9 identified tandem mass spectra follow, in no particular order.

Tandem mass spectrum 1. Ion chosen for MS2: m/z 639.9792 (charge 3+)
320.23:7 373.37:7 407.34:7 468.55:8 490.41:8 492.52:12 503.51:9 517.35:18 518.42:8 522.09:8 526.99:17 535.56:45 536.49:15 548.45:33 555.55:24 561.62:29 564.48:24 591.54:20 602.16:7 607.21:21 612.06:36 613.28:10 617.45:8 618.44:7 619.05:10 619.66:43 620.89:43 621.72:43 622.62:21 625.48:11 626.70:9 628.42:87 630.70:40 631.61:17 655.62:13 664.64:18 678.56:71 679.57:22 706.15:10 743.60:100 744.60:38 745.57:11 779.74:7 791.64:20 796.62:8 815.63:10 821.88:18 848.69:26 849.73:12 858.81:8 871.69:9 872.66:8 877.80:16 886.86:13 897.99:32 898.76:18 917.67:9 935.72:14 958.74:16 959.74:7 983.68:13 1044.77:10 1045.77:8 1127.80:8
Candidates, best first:
* ALMDHDATGASGLSTETIK [0.99]
Monoisotopic mass: 1916.9150 Da; Matched intensity: 35%; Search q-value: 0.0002
Peak labels:
* 468.55 = y9++
* 490.41 = y4
* 492.52 = b10++
* 526.99 = b11-H2O++
* 555.55 = b12-H2O++
* 564.48 = b12++
* 591.54 = y5
* 612.06 = b13-H2O++
* 620.89 = b13++
* 664.64 = b14++
* 678.56 = y6
* 679.57 = y6 13C
* 706.15 = b15-H2O++
* 779.74 = b16++
* 791.64 = y7
* 848.69 = y8
* 849.73 = y8 13C
* 877.80 = b18-H2O++
* 886.86 = b18++
* 935.72 = y9
* 983.68 = b10
* 1127.80 = b12

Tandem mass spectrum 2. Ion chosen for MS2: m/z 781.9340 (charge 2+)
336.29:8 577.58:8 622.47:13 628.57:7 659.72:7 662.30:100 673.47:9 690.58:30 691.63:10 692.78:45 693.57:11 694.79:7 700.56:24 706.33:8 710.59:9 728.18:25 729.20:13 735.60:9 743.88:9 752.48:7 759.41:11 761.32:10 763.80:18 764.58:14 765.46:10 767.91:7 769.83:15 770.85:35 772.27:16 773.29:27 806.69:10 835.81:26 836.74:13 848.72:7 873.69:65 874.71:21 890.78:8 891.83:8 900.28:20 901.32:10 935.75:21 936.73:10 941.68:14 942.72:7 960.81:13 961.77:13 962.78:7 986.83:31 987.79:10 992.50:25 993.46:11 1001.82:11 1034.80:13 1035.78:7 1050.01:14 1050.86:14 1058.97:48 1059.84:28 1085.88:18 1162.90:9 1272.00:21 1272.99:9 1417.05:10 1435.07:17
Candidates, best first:
* KYGEVLPALTNMVK [0.99]
Monoisotopic mass: 1561.8538 Da; Matched intensity: 27%; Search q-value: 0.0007
Peak labels:
* 577.58 = b5
* 659.72 = b12++
* 673.47 = b6-NH3
* 690.58 = b6
* 691.63 = b6 13C
* 773.29 = parent-H2O++
* 873.69 = y8
* 874.71 = y8 13C
* 986.83 = y9
* 987.79 = y9 13C
* 1085.88 = y10
* 1272.00 = y12
* 1272.99 = y12 13C
* 1417.05 = b13
* 1435.07 = y13

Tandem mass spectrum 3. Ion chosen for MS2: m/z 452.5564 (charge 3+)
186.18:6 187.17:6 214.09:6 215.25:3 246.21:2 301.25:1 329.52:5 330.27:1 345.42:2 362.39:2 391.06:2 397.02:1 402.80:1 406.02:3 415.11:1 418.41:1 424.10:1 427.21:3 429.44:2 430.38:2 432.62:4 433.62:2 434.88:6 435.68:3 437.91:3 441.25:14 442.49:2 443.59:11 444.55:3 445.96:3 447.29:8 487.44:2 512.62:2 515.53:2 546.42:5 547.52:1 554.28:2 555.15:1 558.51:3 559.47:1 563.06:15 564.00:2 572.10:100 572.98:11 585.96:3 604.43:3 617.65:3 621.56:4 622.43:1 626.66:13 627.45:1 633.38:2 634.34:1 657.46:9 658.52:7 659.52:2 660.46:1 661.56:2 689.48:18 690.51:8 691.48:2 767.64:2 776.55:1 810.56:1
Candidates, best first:
* NVIHGSDSVDNAK [0.99]
Monoisotopic mass: 1354.6477 Da; Matched intensity: 42%; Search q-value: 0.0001
Peak labels:
* 186.18 = a2
* 214.09 = b2
* 362.39 = b7++
* 406.02 = b8++
* 546.42 = y5
* 547.52 = y5 13C
* 563.06 = y11-H2O++
* 572.10 = y11++
* 621.56 = y12++
* 633.38 = y6
* 634.34 = y6 13C

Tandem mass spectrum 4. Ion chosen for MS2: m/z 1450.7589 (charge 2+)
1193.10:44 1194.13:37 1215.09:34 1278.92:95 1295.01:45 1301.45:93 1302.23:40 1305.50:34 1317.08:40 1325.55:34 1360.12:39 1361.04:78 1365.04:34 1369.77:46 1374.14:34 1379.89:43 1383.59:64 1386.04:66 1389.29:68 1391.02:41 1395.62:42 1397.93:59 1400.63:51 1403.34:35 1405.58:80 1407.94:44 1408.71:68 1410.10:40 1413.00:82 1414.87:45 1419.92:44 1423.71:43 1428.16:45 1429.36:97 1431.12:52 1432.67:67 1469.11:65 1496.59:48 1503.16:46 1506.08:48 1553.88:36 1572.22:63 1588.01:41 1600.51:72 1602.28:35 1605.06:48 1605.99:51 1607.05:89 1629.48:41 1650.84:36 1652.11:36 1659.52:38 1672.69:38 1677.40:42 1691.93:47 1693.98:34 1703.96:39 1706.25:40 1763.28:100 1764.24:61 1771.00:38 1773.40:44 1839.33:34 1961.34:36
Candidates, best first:
* ALSENGPTVAVVGVTGAVGQEFLSVLDDR [0.90]
Monoisotopic mass: 2899.4927 Da; Matched intensity: 16%; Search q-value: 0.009
Peak labels:
* 1278.92 = y11
* 1295.01 = b14
* 1506.08 = y14
* 1607.05 = y15
* 1706.25 = y16
* 1763.28 = y17
* 1764.24 = y17 13C
* 1961.34 = y19

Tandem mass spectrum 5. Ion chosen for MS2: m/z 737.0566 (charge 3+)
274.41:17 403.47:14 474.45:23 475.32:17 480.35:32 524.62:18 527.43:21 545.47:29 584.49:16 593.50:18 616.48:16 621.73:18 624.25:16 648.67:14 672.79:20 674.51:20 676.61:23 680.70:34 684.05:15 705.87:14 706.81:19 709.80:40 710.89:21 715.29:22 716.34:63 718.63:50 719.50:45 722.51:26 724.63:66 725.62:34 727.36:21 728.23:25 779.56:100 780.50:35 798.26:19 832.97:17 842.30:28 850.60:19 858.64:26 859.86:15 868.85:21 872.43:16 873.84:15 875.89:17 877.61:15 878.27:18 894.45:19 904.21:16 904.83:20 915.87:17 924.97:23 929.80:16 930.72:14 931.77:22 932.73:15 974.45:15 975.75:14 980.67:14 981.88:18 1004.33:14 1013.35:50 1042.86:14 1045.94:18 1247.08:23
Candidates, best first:
* ALEAAAFALAIFGLAGELGM[+15.9949]EK [0.99]
Monoisotopic mass: 2208.1500 Da; Matched intensity: 39%; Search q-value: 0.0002
Peak labels:
* 480.35 = y4
* 527.43 = b6
* 584.49 = y11++
* 593.50 = y5
* 624.25 = b13++
* 674.51 = b7
* 676.61 = y13++
* 680.70 = b14++
* 716.34 = b15++
* 722.51 = y6
* 779.56 = y7
* 780.50 = y7 13C
* 842.30 = y16++
* 850.60 = y8
* 858.64 = b9
* 877.61 = y17++
* 894.45 = b19++
* 929.80 = b10
* 1013.35 = y20++
* 1042.86 = b11

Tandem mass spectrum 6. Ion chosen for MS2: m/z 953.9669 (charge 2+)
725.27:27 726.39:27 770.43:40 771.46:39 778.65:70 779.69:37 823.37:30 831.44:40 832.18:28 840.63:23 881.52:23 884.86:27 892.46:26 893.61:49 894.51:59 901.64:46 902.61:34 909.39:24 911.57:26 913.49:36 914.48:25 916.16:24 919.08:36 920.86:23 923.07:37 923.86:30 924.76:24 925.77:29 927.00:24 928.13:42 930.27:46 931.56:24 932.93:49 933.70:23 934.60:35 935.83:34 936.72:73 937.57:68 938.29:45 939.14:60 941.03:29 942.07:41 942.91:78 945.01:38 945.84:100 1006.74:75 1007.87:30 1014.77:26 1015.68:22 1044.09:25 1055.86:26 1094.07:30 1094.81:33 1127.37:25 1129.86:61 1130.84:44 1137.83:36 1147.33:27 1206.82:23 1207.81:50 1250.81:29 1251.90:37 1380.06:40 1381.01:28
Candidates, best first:
* FVSGHELMLDGASTVTDK [0.90]
Monoisotopic mass: 1905.9142 Da; Matched intensity: 21%; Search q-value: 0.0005
Peak labels:
* 778.65 = y8
* 779.69 = y8 13C
* 893.61 = y9
* 901.64 = b8
* 945.01 = parent-H2O++
* 1006.74 = y10
* 1007.87 = y10 13C
* 1014.77 = b9
* 1137.83 = y11
* 1250.81 = y12
* 1380.06 = y13
* 1381.01 = y13 13C

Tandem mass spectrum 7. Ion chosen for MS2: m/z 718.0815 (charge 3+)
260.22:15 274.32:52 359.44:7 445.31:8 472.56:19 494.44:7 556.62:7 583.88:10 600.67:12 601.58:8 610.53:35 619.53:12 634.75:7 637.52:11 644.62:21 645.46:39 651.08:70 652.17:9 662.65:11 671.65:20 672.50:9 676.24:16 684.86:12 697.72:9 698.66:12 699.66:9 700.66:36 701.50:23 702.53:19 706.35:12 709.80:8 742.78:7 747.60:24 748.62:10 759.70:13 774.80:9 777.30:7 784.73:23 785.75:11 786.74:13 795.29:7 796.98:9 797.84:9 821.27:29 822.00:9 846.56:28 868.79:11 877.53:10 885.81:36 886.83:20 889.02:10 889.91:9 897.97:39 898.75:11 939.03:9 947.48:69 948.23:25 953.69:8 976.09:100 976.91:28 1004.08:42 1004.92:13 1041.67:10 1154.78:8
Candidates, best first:
* TTPVLGEPMDILTALQLVLK [0.90]
Monoisotopic mass: 2151.2225 Da; Matched intensity: 31%; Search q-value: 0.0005
Peak labels:
* 260.22 = y2
* 359.44 = y3
* 472.56 = y4
* 494.44 = b5-H2O
* 556.62 = y10++
* 600.67 = y5
* 634.75 = b12++
* 676.24 = b13-H2O++
* 698.66 = b7
* 777.30 = b15++
* 784.73 = y7
* 785.75 = y7 13C
* 821.27 = y15++
* 868.79 = y8-NH3 or y16-H2O++
* 877.53 = y16++
* 885.81 = y8
* 886.83 = y8 13C
* 897.97 = b17++
* 947.48 = b18++
* 1041.67 = b10
* 1154.78 = b11

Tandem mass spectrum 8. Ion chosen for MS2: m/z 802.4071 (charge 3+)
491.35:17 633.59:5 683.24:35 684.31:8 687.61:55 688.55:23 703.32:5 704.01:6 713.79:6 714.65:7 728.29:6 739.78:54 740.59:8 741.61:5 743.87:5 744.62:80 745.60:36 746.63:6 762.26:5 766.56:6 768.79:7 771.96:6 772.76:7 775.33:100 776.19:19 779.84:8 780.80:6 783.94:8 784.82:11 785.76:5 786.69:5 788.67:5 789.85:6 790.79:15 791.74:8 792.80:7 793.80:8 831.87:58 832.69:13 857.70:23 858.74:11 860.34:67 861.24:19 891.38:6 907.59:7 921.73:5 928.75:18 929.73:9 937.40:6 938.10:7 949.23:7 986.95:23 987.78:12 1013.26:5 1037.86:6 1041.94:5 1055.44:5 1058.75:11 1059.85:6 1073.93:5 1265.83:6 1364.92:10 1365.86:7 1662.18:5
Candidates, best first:
* MPYVPGFESAGEVIAIGPGVTDAK [0.90]
Monoisotopic mass: 2404.1984 Da; Matched intensity: 68%; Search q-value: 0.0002
Peak labels:
* 491.35 = b4
* 633.59 = b12++
* 683.24 = b13++
* 687.61 = y7
* 688.55 = y7 13C
* 739.78 = b14++
* 744.62 = y8
* 745.60 = y8 13C
* 775.33 = b15++
* 831.87 = b16++
* 857.70 = y9
* 858.74 = y9 13C
* 860.34 = b17++
* 921.73 = b8
* 928.75 = y10
* 929.73 = y10 13C
* 937.40 = b19++
* 949.23 = y20-H2O++
* 986.95 = b20++
* 1041.94 = y11
* 1265.83 = b12
* 1364.92 = b13
* 1365.86 = b13 13C

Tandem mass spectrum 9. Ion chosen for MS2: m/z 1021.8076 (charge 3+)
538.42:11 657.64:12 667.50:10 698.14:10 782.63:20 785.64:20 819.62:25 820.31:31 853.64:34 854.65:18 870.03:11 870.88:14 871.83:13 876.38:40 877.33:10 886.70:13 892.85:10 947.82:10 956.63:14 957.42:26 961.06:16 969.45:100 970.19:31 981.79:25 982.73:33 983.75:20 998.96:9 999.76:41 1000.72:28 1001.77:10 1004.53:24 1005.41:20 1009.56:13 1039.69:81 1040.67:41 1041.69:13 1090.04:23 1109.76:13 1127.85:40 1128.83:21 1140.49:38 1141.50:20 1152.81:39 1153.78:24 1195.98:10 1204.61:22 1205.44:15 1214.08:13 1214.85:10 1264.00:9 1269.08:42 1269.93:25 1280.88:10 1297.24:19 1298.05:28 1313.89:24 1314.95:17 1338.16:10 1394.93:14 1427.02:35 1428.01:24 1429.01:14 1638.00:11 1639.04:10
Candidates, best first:
* IEDAVEQTIQWLDQNQLGEADEFEDK [0.99]
Monoisotopic mass: 3062.3993 Da; Matched intensity: 59%; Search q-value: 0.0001
Peak labels:
* 538.42 = y4
* 657.64 = b6
* 667.50 = y5
* 698.14 = y12++
* 782.63 = y6
* 785.64 = b7
* 819.62 = y14++
* 853.64 = y7
* 854.65 = y7 13C
* 876.38 = y15++
* 886.70 = b8
* 892.85 = b15++
* 947.82 = b16-H2O++
* 956.63 = b16++
* 981.79 = b9-H2O
* 982.73 = y8
* 983.75 = y8 13C
* 999.76 = b9
* 1000.72 = b9 13C
* 1039.69 = y9
* 1040.67 = y9 13C
* 1109.76 = b10-H2O
* 1127.85 = b10
* 1128.83 = b10 13C
* 1140.49 = y19++
* 1152.81 = y10
* 1153.78 = y10 13C
* 1264.00 = b22++
* 1280.88 = y11
* 1313.89 = b11
* 1314.95 = b11 13C
* 1394.93 = y12
* 1427.02 = b12
* 1428.01 = b12 13C
* 1638.00 = y14
* 1639.04 = y14 13C

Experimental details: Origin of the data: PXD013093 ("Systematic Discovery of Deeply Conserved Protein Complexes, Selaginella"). Sample species: Selaginella moellendorffii. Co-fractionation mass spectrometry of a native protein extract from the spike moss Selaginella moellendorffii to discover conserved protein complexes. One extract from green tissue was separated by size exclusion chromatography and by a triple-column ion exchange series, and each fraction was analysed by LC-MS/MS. Digestion was done with trypsin. What were the spectra measured on? Orbitrap Fusion Lumos. Fragment masses are of low resolution, good to about 0.5 m/z.